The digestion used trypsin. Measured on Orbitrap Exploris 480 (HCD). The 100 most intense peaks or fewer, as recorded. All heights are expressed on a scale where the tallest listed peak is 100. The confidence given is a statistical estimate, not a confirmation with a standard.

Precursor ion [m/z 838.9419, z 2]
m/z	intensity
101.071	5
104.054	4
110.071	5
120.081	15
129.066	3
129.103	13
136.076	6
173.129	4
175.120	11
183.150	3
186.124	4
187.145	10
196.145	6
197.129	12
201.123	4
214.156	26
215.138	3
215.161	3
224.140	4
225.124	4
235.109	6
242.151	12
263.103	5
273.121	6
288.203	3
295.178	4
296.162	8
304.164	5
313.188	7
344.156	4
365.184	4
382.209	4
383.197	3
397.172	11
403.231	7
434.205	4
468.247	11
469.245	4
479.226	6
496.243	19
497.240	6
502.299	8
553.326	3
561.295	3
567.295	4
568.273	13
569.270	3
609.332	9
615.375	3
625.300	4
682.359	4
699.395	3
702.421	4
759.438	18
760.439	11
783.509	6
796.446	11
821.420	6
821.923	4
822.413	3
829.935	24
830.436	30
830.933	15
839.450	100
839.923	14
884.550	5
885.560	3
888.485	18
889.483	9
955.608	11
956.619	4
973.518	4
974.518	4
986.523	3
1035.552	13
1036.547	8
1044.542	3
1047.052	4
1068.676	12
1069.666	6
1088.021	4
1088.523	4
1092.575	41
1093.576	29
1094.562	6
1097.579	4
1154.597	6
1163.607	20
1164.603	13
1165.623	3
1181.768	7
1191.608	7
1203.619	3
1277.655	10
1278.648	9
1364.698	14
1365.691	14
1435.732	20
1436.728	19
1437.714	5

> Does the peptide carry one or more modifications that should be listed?
No modification to report.

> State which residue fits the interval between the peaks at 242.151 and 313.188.
A residue mass of 71.037, that of alanine (A), matches the observed gap of 71.037.

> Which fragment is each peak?
* 175.120 = y(1) +R
* 304.164 = y(2) +E
* 403.231 = y(3) +V
* 502.299 = y(4) +V
* 615.375 = y(5) +I
* 702.421 = y(6) +S
* 759.438 = y(7) +G
* 888.485 = y(8) +E
* 1035.552 = y(9) +F
* 1092.575 = y(10) +G
* 1163.607 = y(11) +A
* 1277.655 = y(12) +N
* 1364.698 = y(13) +S
* 1435.732 = y(14) +A
* 242.151 = b(2) +QI
* 313.188 = b(3) +A
* 224.140 = b(2)-H2O
* 225.124 = b(2)-NH3
* 295.178 = b(3)-H2O
* 296.162 = b(3)-NH3
* 382.209 = b(4)-H2O
* 383.197 = b(4)-NH3
* 497.240 = b(5)-NH3
* 567.295 = b(6)-H2O
* 568.273 = b(6)-NH3
* 625.300 = b(7)-NH3
* 101.071 = a(1)
* 214.156 = a(2)
* 829.935 = parent-H2O++
* 830.436 = parent-NH3++
* 129.066 = int(AG)
* 173.129 = int(SI-CO)
* 201.123 = int(SI)
* 273.121 = int(ASN)
* 344.156 = int(ASNA)
* 120.081 = imm F
* 215.161 = a(2) isotope
* 760.439 = y(7) isotope
* 830.933 = parent-NH3++ isotope
* 889.483 = y(8) isotope
* 1036.547 = y(9) isotope
* 1093.576 = y(10) isotope
* 1164.603 = y(11) isotope
* 1278.648 = y(12) isotope
* 1365.691 = y(13) isotope
* 1436.728 = y(14) isotope

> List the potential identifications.
* QIASNAGFEGSIVVER | 99%

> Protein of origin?
Chaperonin GroEL (groEL, Q72AL6, Nitratidesulfovibrio vulgaris), residues 453 to 468.

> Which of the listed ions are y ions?
y1, y2, y3, y4, y5, y6, y7, y8, y9, y10, y11, y12, y13 and y14.

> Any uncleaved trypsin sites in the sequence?
None.